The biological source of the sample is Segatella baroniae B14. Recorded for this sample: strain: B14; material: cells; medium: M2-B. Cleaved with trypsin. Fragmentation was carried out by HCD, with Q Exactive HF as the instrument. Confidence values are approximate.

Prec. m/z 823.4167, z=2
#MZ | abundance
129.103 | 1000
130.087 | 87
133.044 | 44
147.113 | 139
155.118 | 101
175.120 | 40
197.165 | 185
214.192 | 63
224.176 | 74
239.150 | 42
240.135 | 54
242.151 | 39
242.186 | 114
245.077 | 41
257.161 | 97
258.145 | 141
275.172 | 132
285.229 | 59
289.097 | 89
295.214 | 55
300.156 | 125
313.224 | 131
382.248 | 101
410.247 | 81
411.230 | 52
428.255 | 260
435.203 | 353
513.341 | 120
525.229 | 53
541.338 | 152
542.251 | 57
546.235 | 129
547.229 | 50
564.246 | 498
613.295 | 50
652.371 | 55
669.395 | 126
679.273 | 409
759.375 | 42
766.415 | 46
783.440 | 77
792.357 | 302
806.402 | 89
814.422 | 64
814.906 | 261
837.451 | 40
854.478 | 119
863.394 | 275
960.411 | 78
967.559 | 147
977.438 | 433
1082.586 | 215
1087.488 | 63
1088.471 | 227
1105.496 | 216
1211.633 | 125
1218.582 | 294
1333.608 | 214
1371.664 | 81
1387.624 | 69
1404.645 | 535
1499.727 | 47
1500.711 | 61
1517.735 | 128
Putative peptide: KIADLQNALDEC(cam)QK
Certainty: firm
Modifications: carbamidomethylation on C12; Molecular formula: C68H116N20O25S; Calculated mass: 1644.8141 Da; Matched intensity: 90%; Backbone bonds with an ion: 13 of 13; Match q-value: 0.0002; Source protein: Putative immunoreactive 43 kDa antigen PG32 (PBR_2501, D8DZE1); Organism: Segatella baroniae; Residues the ladder does not order: none
Identified fragments: 129.103 -> y1-H2O; 130.087 -> y1-NH3; 133.044 -> Imm-C(cam); 147.113 -> y1; 214.192 -> a2; 224.176 -> b2-H2O; 242.151 -> int LQ; 242.186 -> b2; 245.077 -> int DE; 257.161 -> y2-H2O; 258.145 -> y2-NH3; 275.172 -> y2; 285.229 -> a3; 289.097 -> int C(cam)Q; 295.214 -> b3-H2O; 300.156 -> int IAD; 313.224 -> b3; 411.230 -> b4-NH3; 428.255 -> b4; 435.203 -> y3; 513.341 -> a5; 541.338 -> b5; 546.235 -> y4-H2O; 564.246 -> y4; 652.371 -> b6-NH3; 669.395 -> b6; 679.273 -> y5; 759.375 -> y13++; 766.415 -> b7-NH3; 783.440 -> b7; 792.357 -> y6; 814.906 -> precursor-NH3++; 837.451 -> b8-NH3; 854.478 -> b8; 863.394 -> y7; 960.411 -> y8-NH3; 967.559 -> b9; 977.438 -> y8; 1082.586 -> b10; 1087.488 -> y9-H2O; 1088.471 -> y9-NH3; 1105.496 -> y9; 1211.633 -> b11; 1218.582 -> y10; 1333.608 -> y11; 1371.664 -> b12; 1387.624 -> y12-NH3; 1404.645 -> y12; 1499.727 -> b13; 1500.711 -> y13-NH3; 1517.735 -> y13